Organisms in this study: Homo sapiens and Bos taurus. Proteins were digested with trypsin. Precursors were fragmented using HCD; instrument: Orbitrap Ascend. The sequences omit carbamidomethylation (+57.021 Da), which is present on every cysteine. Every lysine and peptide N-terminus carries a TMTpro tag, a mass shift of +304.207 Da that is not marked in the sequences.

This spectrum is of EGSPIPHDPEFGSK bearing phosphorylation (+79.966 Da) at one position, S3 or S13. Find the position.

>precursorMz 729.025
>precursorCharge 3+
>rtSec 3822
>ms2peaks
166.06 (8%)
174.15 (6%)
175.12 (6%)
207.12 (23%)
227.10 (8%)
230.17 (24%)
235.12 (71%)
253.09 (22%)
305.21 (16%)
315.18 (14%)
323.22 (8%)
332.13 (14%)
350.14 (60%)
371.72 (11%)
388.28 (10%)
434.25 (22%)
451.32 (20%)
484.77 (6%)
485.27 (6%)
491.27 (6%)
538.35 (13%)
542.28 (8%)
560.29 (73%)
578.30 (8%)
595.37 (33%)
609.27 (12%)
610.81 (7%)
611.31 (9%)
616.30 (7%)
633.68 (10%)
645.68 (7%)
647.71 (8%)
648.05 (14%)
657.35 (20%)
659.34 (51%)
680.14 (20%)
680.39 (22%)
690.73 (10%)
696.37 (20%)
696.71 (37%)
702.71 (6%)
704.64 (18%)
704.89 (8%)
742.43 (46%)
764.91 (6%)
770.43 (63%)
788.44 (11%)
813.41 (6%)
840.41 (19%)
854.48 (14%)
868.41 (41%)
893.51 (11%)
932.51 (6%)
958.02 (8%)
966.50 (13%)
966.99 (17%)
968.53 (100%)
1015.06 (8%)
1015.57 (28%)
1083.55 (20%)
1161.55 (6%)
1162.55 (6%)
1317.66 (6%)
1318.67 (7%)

ion(s): y9²⁺ at 659.34, y4 at 742.43 and y6 at 968.53 | fits: S3 | does not fit: S13. EGS(+79.97)PIPHDPEFGSK, with S3 as the site.

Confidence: 99%
Ions assigned:
m/z 968.53: y6
m/z 560.29: b3-H3PO4
m/z 235.12: int. PH
m/z 770.43: b5-H3PO4
m/z 350.14: int. PHD
m/z 659.34: y9²⁺
m/z 742.43: y4
m/z 868.41: b5
m/z 696.71: parent-H3PO4³⁺ isotope
m/z 595.37: y3
m/z 207.12: int. PH-CO
m/z 253.09: int. HD
m/z 434.25: b1
m/z 696.37: parent-H3PO4³⁺
m/z 451.32: y1
m/z 1083.55: y7
m/z 657.35: b4-H3PO4
m/z 840.41: a5
m/z 305.21: tag ion
m/z 538.35: y2
m/z 609.27: b8²⁺
m/z 371.72: y4²⁺
m/z 611.31: y8²⁺ isotope
m/z 542.28: y7²⁺
m/z 227.10: int. PE
m/z 1318.67: y9 isotope
m/z 610.81: y8²⁺
m/z 485.27: y6²⁺ isotope
m/z 1317.66: y9
m/z 484.77: y6²⁺
m/z 491.27: b2